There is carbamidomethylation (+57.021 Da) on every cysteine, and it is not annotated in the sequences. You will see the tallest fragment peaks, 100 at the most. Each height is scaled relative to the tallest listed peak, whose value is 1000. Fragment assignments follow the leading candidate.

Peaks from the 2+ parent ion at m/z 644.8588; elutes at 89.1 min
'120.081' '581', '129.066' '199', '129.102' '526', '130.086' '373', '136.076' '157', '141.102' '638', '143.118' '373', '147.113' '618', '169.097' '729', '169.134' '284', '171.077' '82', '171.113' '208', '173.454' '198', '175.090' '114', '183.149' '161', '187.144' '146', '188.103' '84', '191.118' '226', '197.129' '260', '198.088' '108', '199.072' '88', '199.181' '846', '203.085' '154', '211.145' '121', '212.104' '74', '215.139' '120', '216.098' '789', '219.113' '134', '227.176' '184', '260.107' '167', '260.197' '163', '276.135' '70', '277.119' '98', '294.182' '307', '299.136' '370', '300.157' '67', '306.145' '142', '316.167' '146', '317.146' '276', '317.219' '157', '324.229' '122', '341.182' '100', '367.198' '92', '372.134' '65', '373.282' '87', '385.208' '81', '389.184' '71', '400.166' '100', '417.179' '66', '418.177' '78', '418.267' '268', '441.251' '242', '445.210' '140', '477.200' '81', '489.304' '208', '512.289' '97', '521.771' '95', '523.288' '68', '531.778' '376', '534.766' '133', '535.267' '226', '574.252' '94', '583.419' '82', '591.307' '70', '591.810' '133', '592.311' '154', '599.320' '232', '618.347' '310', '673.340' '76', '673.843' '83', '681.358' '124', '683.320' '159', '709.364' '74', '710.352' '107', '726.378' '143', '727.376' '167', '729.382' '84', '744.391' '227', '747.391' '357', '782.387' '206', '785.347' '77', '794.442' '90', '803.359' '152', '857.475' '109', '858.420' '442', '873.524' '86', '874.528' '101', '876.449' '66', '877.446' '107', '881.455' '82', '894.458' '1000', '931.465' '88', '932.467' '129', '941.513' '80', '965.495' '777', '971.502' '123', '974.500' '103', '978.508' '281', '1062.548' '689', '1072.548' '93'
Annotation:
* 147.113 = y1
* 260.197 = y2
* 317.219 = y3
* 418.267 = y4
* 489.304 = y5
* 618.347 = y6
* 747.391 = y7
* 894.458 = y8
* 965.495 = y9
* 1062.548 = y10
* 531.778 = y10^2
* 227.176 = b2
* 324.229 = b3
* 129.102 = y1-18
* 130.086 = y1-17
* 729.382 = y7-18
* 876.449 = y8-18
* 199.181 = a2
* 316.167 = int(PAF)
* 445.210 = int(PAFE)
* 477.200 = int(AFEE)
* 574.252 = int(PAFEE)
* 120.081 = immonium F
Interpretation: IIPAFEEATGIK
Confidence: 99%
Elemental formula: C60H97N13O18 | Calculated monoisotopic mass: 1287.7075 Da | Intensity explained: 39% | Backbone bonds with an ion: 10 of 11 | Source protein: ABC transporter, solute-binding protein (HMPREF0397_0709, D5RBX4) | Protein positions: 54-65 | Species: Fusobacterium nucleatum | Observed mass: 1287.703 Da
Probably mixed in: TNTIMQSAFFK (2+, m/z 644.32): b2 216.098, y2 294.182, b3 317.146, y3 441.251, y4 512.289, y5 599.320, y6 727.376, y7 858.420, y8 971.502, y9 1072.548

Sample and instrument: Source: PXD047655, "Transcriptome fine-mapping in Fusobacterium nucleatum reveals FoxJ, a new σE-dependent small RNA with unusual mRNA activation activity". This one is from Fusobacterium nucleatum subsp. nucleatum ATCC 23726. Conditions of this sample: strain: ATCC 23726; material: cells; genome: NZ_CP028109.1. The peptides result from digestion with trypsin. Data were collected with HCD fragmentation on Orbitrap Fusion.